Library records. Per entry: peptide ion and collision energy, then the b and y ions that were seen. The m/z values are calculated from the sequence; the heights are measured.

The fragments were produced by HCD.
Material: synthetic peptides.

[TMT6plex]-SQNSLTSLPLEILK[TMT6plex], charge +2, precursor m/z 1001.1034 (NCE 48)
[317.202]=0.840 b1+
[376.276]=0.950 y1+
[445.261]=0.630 b2+
[489.360]=0.490 y2+
[559.304]=0.790 b3+
[602.444]=0.180 y3+
[646.336]=1.000 b4+
[759.420]=0.530 b5+
[844.570]=0.030 y5+
[860.468]=0.370 b6+
[941.623]=0.160 y6+
[947.500]=0.310 b7+
[1060.584]=0.070 b8+

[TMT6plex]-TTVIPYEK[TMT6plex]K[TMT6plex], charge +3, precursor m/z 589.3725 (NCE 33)
[331.218]=0.200 b1+
[367.270]=0.290 y2++
[376.276]=0.130 y1+
[431.792]=0.060 y3++
[432.266]=0.100 b2+
[513.323]=0.050 y4++
[531.334]=0.340 b3+
[561.850]=1.000 y5++
[618.392]=0.290 y6++
[644.418]=0.420 b4+
[667.926]=0.110 y7++
[695.921]=0.070 b8++
[718.450]=0.180 y8++
[733.534]=0.020 y2+
[862.576]=0.030 y3+
[1025.640]=0.010 y4+
[1033.577]=0.040 b7+
[1122.692]=0.170 y5+
[1235.776]=0.020 y6+

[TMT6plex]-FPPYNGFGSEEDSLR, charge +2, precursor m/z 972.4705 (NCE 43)
[175.119]=0.770 y1+
[288.203]=0.090 y2+
[375.235]=1.000 y3+
[377.239]=0.720 b1+
[474.291]=0.100 b2+
[490.262]=0.180 y4+
[619.305]=0.140 y5+
[734.407]=0.030 b4+
[748.347]=0.030 y6+
[835.379]=0.050 y7+
[848.450]=0.040 b5+
[892.401]=0.140 y8+
[1039.469]=0.040 y9+
[1096.491]=0.130 y10+
[1210.533]=0.080 y11+
[1373.597]=0.030 y12+
[1470.650]=0.030 y13+
[1567.702]=0.030 y14+

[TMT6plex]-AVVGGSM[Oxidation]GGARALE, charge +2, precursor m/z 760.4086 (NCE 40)
[148.060]=0.070 y1+
[261.145]=0.060 y2+
[301.207]=1.000 b1+
[400.276]=0.880 b2+
[488.283]=0.040 y4+
[499.344]=0.390 b3+
[556.366]=0.120 b4+
[559.320]=0.050 y5+
[594.821]=0.050 b11++
[613.387]=0.120 b5+
[616.341]=0.060 y6+
[673.363]=0.170 y7+
[700.419]=0.170 b6+
[847.455]=0.020 b7+
[904.476]=0.010 b8+
[961.497]=0.010 b9+
[1021.473]=0.030 y11+
[1120.542]=0.030 y12+

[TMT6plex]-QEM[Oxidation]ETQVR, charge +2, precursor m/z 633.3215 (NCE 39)
[175.119]=1.000 y1+
[274.187]=0.060 y2+
[358.229]=0.330 b1+
[402.246]=0.090 y3+
[487.271]=0.400 b2+
[503.294]=0.330 y4+
[632.336]=0.140 y5+
[763.349]=0.110 b4+
[864.397]=0.100 b5+
[908.414]=0.080 y7+
[992.456]=0.100 b6+

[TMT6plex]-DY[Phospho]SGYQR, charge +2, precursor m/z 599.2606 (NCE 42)
[175.119]=1.000 y1+
[303.178]=0.150 y2+
[345.197]=0.380 b1+
[466.241]=0.100 y3+
[523.262]=0.110 y4+
[588.227]=0.130 b2+
[610.294]=0.090 y5+
[675.259]=0.220 b3+
[732.280]=0.710 b4+
[853.324]=0.250 y6+
[895.344]=0.240 b5+

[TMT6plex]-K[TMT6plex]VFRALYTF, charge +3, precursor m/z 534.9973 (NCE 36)
[166.086]=1.000 y1+
[267.134]=0.657 y2+
[294.218]=0.229 b1++
[343.752]=0.143 b2++
[417.286]=0.143 b3++
[495.337]=0.200 b4++
[530.855]=0.229 b5++
[587.397]=0.657 b6++
[668.929]=0.771 b7++
[719.453]=0.257 b8++
[770.420]=0.086 y6+
[917.488]=0.171 y7+
[1016.556]=0.286 y8+

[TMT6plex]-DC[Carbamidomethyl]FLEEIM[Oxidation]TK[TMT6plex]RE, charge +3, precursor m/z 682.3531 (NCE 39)
[148.060]=0.043 y1+
[304.162]=0.130 y2+
[331.213]=0.826 y3++
[345.197]=1.000 b1+
[381.737]=0.217 y4++
[505.228]=0.609 b2+
[511.797]=0.087 y6++
[652.296]=0.870 b3+
[762.467]=0.087 y4+
[765.380]=0.522 b4+
[894.423]=0.565 b5+
[1023.465]=0.522 b6+
[1136.550]=0.087 b7+

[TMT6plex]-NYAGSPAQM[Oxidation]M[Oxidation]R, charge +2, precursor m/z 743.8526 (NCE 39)
[175.119]=0.500 y1+
[322.154]=0.070 y2+
[344.213]=1.000 b1+
[469.190]=0.010 y3+
[507.276]=0.570 b2+
[578.314]=0.470 b3+
[635.335]=0.290 b4+
[722.367]=0.860 b5+
[765.338]=0.030 y6+
[819.420]=0.020 b6+
[890.457]=0.260 b7+
[909.392]=0.020 y8+
[980.429]=0.020 y9+
[1018.516]=0.200 b8+
[1143.492]=0.010 y10+
[1165.551]=0.020 b9+

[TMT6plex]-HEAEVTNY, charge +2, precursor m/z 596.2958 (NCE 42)
[182.081]=0.060 y1+
[296.124]=0.030 y2+
[348.679]=0.300 b4++
[367.229]=0.260 b1+
[398.214]=0.030 b5++
[496.272]=0.410 b2+
[567.309]=0.440 b3+
[696.351]=1.000 b4+
[795.420]=0.140 b5+
[896.468]=0.020 b6+
[1010.510]=0.010 b7+

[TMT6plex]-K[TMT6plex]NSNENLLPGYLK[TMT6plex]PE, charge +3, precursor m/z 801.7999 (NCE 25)
[245.113]=0.030 y2+
[394.755]=0.020 b3++
[516.298]=0.030 b5++
[516.800]=0.200 y7++
[573.319]=0.070 b6++
[602.371]=0.030 y3+
[629.861]=0.310 b7++
[686.403]=1.000 b8++
[686.906]=0.450 y10++
[715.455]=0.020 y4+
[734.930]=0.010 b9++
[763.441]=0.020 b10++
[844.972]=0.020 b11++
[901.514]=0.020 b12++
[935.540]=0.020 y6+
[1031.589]=0.010 b5+
[1032.593]=0.280 y7+
[1080.143]=0.010 b13++
[1145.677]=0.020 y8+
[1371.800]=0.030 b8+
[1372.804]=0.020 y10+

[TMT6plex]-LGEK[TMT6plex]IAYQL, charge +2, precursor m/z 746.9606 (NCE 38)
[132.102]=0.010 y1+
[260.160]=0.050 y2+
[343.254]=0.300 b1+
[400.276]=0.070 b2+
[423.224]=0.020 y3+
[443.792]=0.320 b4++
[500.334]=0.460 b5++
[529.318]=0.210 b3+
[535.852]=1.000 b6++
[617.384]=0.630 b7++
[681.413]=0.540 b8++
[886.576]=0.090 b4+
[964.603]=0.060 y6+
[999.660]=0.080 b5+
[1070.697]=0.080 b6+
[1093.646]=0.030 y7+
[1150.667]=0.130 y8+
[1233.761]=0.040 b7+